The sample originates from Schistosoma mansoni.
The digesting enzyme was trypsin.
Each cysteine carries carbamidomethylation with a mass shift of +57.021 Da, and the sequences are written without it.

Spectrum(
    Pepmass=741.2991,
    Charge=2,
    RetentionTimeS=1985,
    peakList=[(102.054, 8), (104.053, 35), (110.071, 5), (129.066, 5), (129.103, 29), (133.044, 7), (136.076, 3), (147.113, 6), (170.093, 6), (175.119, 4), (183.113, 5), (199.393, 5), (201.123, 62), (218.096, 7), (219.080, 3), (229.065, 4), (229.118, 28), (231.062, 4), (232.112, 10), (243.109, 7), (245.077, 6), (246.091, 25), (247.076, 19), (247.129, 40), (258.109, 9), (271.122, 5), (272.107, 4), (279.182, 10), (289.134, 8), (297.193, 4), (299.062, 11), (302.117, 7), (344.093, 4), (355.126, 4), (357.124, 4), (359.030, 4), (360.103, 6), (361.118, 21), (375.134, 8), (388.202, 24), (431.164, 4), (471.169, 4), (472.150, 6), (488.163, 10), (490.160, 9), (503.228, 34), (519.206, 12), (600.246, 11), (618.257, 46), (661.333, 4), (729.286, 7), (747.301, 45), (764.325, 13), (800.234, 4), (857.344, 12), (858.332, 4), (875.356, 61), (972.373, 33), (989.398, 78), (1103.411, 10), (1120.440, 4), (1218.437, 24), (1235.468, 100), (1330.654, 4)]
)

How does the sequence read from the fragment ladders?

A neutral mass of 1480.584 Da follows from the precursor at m/z 741.2991 with charge 2+.

The b series goes from the N-terminus, and its starting value is a proton (1.007):
b2 289.134: +288.127 = a gap consistent with C(+57.02) + K
b3 388.202: +99.068 = V
b4 503.228: +115.026 = D
b5 618.257: +115.029 = D
b6 747.301: +129.044 = E
b7 875.356: +128.055 = Q
b8 989.398: +114.042 = N
b9 1120.440: +131.042 = M
b10 1235.468: +115.028 = D
(MH+ - H2O) less the final b ion: 228.11 = a gap consistent with D + L/I, or E + V, or M + P

Result: <288.127>VDDEQNMD<228.11>, incomplete where a mass is shown.

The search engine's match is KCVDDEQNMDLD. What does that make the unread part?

- KC(cam): calculated 288.126, observed 288.127
- LD: calculated 228.111, observed 228.11
The peptide's calculated mass is 1480.581 Da.

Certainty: 0.99
Peak annotations: 102.054 is imm E, 104.053 is imm M, 133.044 is imm C(cam), 218.096 is int(NM-CO), 219.080 is int(MD-CO), 229.118 is y2-H2O, 231.062 is int(DD), 243.109 is int(QN), 245.077 is int(DE), 246.091 is int(NM), 247.076 is int(MD), 247.129 is y2, 258.109 is int(EQ), 271.122 is b2-H2O, 272.107 is b2-NH3, 289.134 is b2, 360.103 is int(DDE), 361.118 is int(NMD), 375.134 is int(CVD), 388.202 is b3, 488.163 is int(DDEQ), 490.160 is int(CVDD), 503.228 is b4, 600.246 is b5-H2O, 618.257 is b5, 729.286 is b6-H2O, 747.301 is b6, 857.344 is b7-H2O, 858.332 is b7-NH3, 875.356 is b7, 972.373 is b8-NH3, 989.398 is b8, 1103.411 is b9-NH3, 1120.440 is b9, 1218.437 is b10-NH3, 1235.468 is b10